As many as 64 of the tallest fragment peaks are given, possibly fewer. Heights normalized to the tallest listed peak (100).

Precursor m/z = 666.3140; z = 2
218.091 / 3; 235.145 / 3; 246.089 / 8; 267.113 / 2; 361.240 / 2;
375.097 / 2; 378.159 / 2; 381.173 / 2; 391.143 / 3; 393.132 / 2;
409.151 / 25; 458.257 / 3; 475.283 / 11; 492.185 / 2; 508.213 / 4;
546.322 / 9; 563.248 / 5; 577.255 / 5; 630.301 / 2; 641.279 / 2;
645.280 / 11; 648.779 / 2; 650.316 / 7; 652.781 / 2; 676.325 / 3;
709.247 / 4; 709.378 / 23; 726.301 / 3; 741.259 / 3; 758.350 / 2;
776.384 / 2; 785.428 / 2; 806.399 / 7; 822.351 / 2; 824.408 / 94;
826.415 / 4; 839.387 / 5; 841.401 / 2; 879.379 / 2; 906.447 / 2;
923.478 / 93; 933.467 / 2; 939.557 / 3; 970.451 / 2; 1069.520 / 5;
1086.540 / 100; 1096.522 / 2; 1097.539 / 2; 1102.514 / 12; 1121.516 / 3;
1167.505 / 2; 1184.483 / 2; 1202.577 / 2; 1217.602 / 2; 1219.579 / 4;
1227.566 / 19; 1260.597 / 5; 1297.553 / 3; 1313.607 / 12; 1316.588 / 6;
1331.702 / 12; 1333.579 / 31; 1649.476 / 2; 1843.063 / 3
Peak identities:
mz,ion
1086.540,y9
824.408,y7
923.478,y8
409.151,b3
709.378,y6
475.283,y4
546.322,y5
246.089,b2
806.399,y7-H2O
1069.520,y9-NH3
508.213,b4
218.091,a2
458.257,y4-NH3
391.143,b3-H2O
906.447,y8-NH3
361.240,y3
1167.505,b10-H2O
Assignment: NMYVDYANITK
Chance of being right: 99%
Formula: C59H90N14O19S
Error: -7.0 ppm
Backbone bonds with an ion: 7 of 10
Protein match: Pyruvate kinase (PDIGIT_LOCUS9029, A0A9W4UGU4)
Position in protein: 138-148
Order taken from the database: N1-M2, I9-K11

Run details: Biological source: Periconia digitata. Sample details: strain: Y3 (CNCM I-4278); material: mycelium. The proteins were cleaved with trypsin. Instrument = timsTOF Pro.